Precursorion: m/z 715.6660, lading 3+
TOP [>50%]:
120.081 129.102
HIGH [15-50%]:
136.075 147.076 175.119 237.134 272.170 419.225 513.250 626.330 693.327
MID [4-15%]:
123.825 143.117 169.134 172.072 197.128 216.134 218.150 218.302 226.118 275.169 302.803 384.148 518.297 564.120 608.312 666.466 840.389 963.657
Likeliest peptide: HVGDLGNFETDAEGNAVGSKQ
Reliability: probable, 90%
Modified residues: none | Formula: C89H137N27O35 | Calculated monoisotopic mass: 2143.9770 Da | Bonds covered: 7 of 20 | Observed mass: 2143.976 Da | Peptide ends: one end was not made by the enzyme | Order taken from the database: H1-V2, G3-N7, E9-A16, G18-S19
Peaks accounted for:
F immonium 120.081
y1 147.076
b2 237.134
y2 275.169
y4 419.225
y5 518.297
b7 693.327
b8 840.389

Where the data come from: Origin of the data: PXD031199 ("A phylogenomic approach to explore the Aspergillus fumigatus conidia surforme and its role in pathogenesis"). Sample details: material: conidial surface peptides (trypsin shaving); medium: potato dextrose agar. Digest: trypsin. Measurements were performed with Q Exactive HF as the instrument.